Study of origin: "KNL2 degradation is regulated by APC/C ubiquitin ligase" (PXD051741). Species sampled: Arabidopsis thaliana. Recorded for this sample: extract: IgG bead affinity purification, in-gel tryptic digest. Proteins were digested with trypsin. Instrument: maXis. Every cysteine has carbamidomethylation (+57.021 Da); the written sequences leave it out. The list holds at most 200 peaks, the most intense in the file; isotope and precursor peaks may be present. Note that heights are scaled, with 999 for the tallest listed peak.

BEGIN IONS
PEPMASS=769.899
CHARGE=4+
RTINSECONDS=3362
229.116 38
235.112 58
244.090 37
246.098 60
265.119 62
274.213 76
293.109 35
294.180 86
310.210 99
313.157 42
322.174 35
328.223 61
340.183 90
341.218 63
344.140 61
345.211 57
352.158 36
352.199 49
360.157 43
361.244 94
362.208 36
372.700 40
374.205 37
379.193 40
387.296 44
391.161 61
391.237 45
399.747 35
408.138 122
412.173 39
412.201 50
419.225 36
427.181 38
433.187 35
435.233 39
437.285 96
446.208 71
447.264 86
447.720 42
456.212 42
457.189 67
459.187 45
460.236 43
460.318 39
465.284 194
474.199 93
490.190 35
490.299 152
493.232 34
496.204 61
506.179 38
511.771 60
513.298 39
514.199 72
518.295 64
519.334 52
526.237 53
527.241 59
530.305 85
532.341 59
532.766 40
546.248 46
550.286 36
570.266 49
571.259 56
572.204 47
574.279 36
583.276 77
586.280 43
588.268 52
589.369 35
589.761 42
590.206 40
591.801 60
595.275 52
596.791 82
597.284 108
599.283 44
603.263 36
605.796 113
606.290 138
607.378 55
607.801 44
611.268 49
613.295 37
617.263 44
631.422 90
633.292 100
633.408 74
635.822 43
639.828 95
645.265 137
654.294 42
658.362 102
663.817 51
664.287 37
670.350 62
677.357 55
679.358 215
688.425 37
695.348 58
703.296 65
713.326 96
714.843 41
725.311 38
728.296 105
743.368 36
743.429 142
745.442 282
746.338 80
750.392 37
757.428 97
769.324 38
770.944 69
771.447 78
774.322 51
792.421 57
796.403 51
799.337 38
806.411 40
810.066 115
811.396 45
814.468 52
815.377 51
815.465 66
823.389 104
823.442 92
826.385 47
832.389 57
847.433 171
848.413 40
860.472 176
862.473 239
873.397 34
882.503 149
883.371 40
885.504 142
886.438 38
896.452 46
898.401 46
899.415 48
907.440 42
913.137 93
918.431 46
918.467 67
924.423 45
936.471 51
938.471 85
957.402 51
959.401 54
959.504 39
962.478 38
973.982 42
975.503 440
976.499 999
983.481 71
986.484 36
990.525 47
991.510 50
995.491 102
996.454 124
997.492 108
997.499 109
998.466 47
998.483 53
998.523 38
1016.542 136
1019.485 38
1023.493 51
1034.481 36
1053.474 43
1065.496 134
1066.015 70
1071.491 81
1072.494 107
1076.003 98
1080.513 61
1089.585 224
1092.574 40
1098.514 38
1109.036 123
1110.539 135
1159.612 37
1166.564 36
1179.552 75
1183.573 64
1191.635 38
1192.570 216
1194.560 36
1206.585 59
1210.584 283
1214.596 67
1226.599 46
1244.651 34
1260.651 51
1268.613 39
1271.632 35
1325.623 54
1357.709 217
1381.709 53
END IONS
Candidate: EPIPVLPTVHYN(deam)MGGIPTNYHGEVVTIK
Probability: 0.80
Could also be: n/a
Marked peaks: 322.174 b3-H2O+; 340.183 b3+; 361.244 y3+; 419.225 b4-H2O+; 460.318 y4+; 518.295 b5-H2O+; 670.350 y12-H2O++; 679.358 y12++; 688.425 y6+; 745.442 y7+; 810.066 y22+++; 882.503 y8+; 907.440 y17-NH3++; 913.137 y25+++; 997.492 y18++; 1066.015 y19++; 1159.612 y10+; 1166.564 b21++; 1214.596 y22++; 1260.651 y11+; 1357.709 y12+